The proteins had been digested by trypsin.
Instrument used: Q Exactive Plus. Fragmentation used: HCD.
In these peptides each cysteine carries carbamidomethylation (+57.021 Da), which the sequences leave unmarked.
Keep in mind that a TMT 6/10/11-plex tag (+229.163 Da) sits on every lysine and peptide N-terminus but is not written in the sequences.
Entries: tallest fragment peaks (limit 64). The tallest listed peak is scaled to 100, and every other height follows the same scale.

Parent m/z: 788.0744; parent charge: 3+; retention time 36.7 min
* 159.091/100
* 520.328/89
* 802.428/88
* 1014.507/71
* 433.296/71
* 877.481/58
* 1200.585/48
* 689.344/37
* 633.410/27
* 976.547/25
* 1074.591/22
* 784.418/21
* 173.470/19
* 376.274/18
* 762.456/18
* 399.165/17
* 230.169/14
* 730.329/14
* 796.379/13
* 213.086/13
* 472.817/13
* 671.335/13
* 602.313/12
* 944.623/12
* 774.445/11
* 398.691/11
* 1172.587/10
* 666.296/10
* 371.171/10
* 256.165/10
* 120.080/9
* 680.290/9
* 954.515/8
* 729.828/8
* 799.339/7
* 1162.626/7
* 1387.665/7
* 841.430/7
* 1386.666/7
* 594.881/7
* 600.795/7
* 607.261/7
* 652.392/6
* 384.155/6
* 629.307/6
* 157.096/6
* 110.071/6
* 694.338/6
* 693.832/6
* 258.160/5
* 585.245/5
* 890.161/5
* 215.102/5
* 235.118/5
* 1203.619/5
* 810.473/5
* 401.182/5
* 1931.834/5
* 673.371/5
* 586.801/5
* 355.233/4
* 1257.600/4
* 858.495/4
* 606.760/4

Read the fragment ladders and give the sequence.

Taking the precursor at m/z 788.0744 with its charge of 3+, we get a neutral mass of 2361.201 Da.

The y ladder begins at 19.018 (water plus a proton) and is read from the C-terminus:
y1 376.274: +357.256 = K(+229.16)
y2 433.296: +57.022 = G
y3 520.328: +87.032 = S
y4 633.410: +113.082 = L/I
y5 762.456: +129.046 = E
y6 877.481: +115.025 = D
y7 976.547: +99.066 = V
y8 1162.626: +186.079 = W
Step from the last y ion to MH+: 1199.58 = unidentified residues

The b series is read from the N-terminus and starts from a proton (1.007):
b(n) 602.313: +601.306 = maybe W + W, after taking off the terminal +229.16
b(n) 689.344: +87.031 = S
b(n) 802.428: +113.084 = L/I
b(n) 1014.507: +212.079 = a gap consistent with D + P
b(n) 1200.585: +186.078 = W
b(n) 1386.666: +186.081 = W

So far the sequence reads [601.306]SL[212.079]WWVDELSGK, with masses in place of the unread parts. Leu and Ile weigh the same, so both are written L.

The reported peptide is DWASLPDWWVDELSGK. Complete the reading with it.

601.306: [+229.1629]-DWA, 601.306 by calculation
212.079: PD, 212.080 by calculation
The peptide's calculated mass is 2361.205 Da.

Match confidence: 99%
Peak identities: [(159.091, "W immonium"), (213.086, "int(PD)"), (215.102, "int(VD)"), (230.169, "whole tag"), (376.274, "y1"), (399.165, "int(PDW)"), (401.182, "int(WVD)"), (433.296, "y2"), (520.328, "y3"), (585.245, "int(PDWW)"), (602.313, "b3"), (633.410, "y4"), (671.335, "b4-H2O"), (689.344, "b4"), (762.456, "y5"), (784.418, "b5-H2O"), (799.339, "int(PDWWVD)"), (802.428, "b5"), (877.481, "y6"), (976.547, "y7"), (1014.507, "b7"), (1162.626, "y8"), (1172.587, "a8"), (1200.585, "b8"), (1386.666, "b9"), (1387.665, "b9 M+1")]